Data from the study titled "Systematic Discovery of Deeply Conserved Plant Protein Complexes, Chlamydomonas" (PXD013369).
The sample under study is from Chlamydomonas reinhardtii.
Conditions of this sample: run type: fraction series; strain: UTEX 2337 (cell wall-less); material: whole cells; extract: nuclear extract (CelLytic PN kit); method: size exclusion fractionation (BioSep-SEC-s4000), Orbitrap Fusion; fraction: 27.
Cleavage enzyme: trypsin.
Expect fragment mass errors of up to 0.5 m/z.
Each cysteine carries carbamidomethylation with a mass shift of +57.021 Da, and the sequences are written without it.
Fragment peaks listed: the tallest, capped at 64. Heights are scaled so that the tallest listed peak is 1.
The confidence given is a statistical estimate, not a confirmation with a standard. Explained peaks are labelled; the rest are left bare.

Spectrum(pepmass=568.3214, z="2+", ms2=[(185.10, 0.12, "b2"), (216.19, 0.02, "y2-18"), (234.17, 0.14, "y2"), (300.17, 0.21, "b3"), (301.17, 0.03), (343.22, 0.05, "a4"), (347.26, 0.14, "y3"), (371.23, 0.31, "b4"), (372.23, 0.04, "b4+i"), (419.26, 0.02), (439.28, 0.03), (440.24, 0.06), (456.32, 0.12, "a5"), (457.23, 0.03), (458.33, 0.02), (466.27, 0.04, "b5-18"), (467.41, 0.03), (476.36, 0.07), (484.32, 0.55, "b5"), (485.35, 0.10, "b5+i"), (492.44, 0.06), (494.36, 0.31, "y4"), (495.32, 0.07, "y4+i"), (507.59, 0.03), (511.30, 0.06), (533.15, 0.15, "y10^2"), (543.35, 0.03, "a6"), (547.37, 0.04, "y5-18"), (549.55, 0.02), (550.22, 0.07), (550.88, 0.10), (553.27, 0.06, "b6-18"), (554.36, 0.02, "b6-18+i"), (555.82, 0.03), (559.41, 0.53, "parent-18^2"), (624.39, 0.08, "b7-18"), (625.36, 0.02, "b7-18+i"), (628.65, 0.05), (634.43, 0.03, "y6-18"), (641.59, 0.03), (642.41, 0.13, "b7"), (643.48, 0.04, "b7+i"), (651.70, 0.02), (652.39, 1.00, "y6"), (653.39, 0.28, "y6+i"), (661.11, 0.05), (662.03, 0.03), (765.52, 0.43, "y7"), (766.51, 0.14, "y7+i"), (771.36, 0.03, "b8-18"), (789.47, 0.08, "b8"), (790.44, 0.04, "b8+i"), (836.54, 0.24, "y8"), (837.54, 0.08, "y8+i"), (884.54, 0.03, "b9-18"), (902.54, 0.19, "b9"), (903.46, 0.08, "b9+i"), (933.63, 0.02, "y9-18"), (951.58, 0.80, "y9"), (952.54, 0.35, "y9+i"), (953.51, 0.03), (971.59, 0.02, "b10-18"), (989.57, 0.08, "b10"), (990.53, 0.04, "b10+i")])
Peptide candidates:
  ALDALSAFLSK 0.99
Calculated mass: 1134.6285 Da
Precursor error: -0.2 ppm
Bond coverage: 9 of 10
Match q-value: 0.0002
Organism: Chlamydomonas reinhardtii
Residues whose order the peaks leave open: S6-A7